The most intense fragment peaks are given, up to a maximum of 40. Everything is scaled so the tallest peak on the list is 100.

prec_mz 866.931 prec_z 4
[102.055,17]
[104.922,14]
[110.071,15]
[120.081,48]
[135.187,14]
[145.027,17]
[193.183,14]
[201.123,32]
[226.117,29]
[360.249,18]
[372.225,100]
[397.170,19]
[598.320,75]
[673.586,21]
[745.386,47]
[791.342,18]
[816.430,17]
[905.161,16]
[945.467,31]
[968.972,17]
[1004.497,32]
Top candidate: IFAELLHEGTQFHPSLDAPSETVEAFPEPQK, 60% or another sequence or form, 40%
Neutral mass: 3463.695 Da
Assigned peaks: [(372.225, "y_3"), (598.320, "y_5"), (120.081, "Imm-F"), (745.386, "y_6"), (201.123, "internal-SL"), (945.467, "y_8"), (226.117, "internal-PQ"), (102.055, "Imm-E"), (816.430, "y_7"), (110.071, "Imm-H")]

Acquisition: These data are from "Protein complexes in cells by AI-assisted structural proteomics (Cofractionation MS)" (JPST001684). The material is from Bacillus subtilis subsp. subtilis str. 168. Sample details: strain: 168. Digestion enzyme: trypsin. The data come from Q Exactive.